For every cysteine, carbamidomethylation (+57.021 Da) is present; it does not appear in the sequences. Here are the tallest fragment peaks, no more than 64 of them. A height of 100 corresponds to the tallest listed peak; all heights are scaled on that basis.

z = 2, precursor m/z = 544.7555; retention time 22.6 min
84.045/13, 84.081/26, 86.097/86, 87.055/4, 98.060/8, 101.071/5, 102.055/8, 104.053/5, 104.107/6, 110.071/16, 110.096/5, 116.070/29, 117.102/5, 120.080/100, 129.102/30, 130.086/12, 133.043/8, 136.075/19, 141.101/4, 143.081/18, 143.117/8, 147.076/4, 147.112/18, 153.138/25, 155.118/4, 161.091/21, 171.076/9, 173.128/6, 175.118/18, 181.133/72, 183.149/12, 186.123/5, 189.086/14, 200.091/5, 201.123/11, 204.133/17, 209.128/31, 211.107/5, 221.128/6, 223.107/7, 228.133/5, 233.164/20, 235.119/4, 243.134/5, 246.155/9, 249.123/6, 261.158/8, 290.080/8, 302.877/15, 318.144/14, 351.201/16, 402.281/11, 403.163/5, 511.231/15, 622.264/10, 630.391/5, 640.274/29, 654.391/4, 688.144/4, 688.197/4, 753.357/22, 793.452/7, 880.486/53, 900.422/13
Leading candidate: STFIECFGK
Confidence in the match: high, 99%
Alternatives: none
PTMs: only the fixed ones; Calculated monoisotopic mass: 1087.5008 Da; Bonds covered: 7 of 8; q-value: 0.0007; Source protein: Methylmalonic aciduria type A homolog, mitochondrial (Mmaa, Q8C7H1); Protein positions: 154-162; Taxon: Mus musculus; Neutral mass: 1087.496 Da; Order taken from the database: S1-T2
Marked peaks: 84.045 imm E-H2O; 84.081 imm K-NH3; 86.097 imm L/I; 102.055 imm E; 120.080 imm F; 129.102 y1-H2O+; 130.086 y1-NH3+; 133.043 imm C(cam); 147.112 y1+; 161.091 a2+; 171.076 b2-H2O+; 186.123 y2-H2O+; 189.086 b2+; 204.133 y2+; 318.144 b3-H2O+; 351.201 y3+; 403.163 internal-IEC; 511.231 y4+; 622.264 y5-H2O+; 640.274 y5+; 753.357 y6+; 900.422 y7+

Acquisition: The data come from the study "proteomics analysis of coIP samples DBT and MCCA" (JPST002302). Sample source (organism): Mus musculus. Proteolysis was carried out with trypsin. Instrument: Q Exactive (fragmentation by HCD).